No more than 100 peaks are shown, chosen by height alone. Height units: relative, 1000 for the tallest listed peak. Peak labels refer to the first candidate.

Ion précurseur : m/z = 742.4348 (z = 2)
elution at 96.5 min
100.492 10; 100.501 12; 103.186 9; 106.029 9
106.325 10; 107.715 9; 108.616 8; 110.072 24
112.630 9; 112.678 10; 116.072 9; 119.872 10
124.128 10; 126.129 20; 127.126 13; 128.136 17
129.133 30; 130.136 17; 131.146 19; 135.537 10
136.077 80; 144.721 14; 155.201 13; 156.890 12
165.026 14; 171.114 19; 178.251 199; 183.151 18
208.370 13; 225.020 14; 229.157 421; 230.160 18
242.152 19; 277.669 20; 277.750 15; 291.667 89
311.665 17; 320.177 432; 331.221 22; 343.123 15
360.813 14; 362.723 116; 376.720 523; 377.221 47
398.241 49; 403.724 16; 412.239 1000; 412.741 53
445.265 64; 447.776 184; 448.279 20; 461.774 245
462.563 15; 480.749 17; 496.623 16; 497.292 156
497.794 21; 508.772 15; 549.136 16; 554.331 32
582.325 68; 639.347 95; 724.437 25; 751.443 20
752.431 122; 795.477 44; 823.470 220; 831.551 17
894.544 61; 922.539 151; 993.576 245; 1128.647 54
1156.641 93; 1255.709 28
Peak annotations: 110.072: imm(H), 126.129: reporter ion, 127.126: reporter ion, 128.136: reporter ion, 129.133: reporter ion, 130.136: reporter ion, 131.146: reporter ion, 136.077: imm(Y), 171.114: internal GL, 229.157: y2, 230.160: y2 13C, 242.152: internal GLA, 331.221: b1, 403.724: b6-17^2, 412.239: b6^2, 412.741: b6^2 13C, 445.265: b2, 461.774: b7^2, 497.292: b8^2, 497.794: b8^2 13C, 554.331: a3, 582.325: b3, 639.347: b4, 724.437: a5, 752.431: b5, 795.477: a6, 823.470: b6, 894.544: a7, 922.539: b7, 993.576: b8, 1128.647: a9, 1156.641: b9, 1255.709: b10
Candidates: {"[TMT6plex]-TNHGLAVAYVPL": "almost certain"}
Formula: C66[13C]4H111N16[15N]O18
Bond coverage: 10 of 11
Peptide ends: one end was not made by the enzyme
Residues whose order the peaks leave open: P11-L12

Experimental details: Origin (species): Desulfitobacterium hafniense DCB-2. Protease: trypsin. Recorded with HCD fragmentation (instrument: Orbitrap Fusion Lumos).